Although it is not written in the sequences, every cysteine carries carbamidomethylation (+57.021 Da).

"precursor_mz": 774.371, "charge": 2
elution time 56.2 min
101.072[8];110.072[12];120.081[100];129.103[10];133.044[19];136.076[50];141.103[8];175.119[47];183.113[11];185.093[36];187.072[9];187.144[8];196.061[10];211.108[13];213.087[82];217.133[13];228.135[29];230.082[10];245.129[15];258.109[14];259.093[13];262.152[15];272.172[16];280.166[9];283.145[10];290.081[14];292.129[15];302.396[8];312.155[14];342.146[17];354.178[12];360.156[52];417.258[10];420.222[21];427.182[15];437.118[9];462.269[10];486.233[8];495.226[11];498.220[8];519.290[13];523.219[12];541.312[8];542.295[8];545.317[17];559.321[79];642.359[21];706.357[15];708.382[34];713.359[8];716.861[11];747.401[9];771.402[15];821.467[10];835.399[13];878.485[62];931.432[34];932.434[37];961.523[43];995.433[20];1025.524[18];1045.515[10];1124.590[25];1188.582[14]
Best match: DPFYM[Oxidation]GLYQK[GG]R
Assignment confidence: 0.99
Elemental formula: C70H102N18O20S; Bond coverage: 10 of 10; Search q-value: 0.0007; Source protein: NAD-dependent malic enzyme, mitochondrial (ME2, P23368); Protein positions: 215-225; Precursor neutral mass: 1546.727 Da
Matched peaks:
120.081 imm. F
213.087 b2
878.485 y6
360.156 b3
136.076 imm. Y
175.119 y1
961.523 y7-CH4SO
185.093 a2
708.382 y4
1124.590 y8-CH4SO
1025.524 y7
342.146 b3-H2O
545.317 y3
245.129 internal PF
292.129 internal YQ
1188.582 y8
217.133 internal PF-CO
523.219 b4
716.861 y10++
495.226 a4
821.467 y5
417.258 y2
101.072 imm. Q

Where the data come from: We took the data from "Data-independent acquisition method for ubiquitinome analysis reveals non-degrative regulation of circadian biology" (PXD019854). The biological material was derived from Homo sapiens. Experimental condition: strain: U2OS; material: cells; treatment: MG132 (proteasome inhibitor); dose: 10 µM; time: 4 h; medium: DMEM with 10% fetal bovine serum; extract: diGly (K-ε-GG) antibody enrichment; fraction: pool P2. Protease: trypsin. Instrument = Q Exactive; fragmentation = HCD.